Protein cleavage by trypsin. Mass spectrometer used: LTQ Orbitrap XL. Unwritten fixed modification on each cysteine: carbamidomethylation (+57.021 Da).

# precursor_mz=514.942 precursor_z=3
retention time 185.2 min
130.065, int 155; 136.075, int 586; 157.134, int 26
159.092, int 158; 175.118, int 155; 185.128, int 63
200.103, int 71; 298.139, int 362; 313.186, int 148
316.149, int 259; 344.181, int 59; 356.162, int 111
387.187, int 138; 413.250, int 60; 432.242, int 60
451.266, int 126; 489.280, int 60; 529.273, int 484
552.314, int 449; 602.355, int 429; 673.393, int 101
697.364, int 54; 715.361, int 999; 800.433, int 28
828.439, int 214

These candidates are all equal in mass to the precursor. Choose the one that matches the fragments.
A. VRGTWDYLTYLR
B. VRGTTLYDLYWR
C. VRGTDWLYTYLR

Candidate C. The counts of b and y ions that match are 4 for A, 1 for B and 6 for C.

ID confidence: very strong
Assignments: 136.075 = Y immonium | 159.092 = W immonium | 175.118 = y1 | 451.266 = y3 | 529.273 = b5 | 552.314 = y4 | 697.364 = y5-H2O | 715.361 = b6 | 828.439 = b7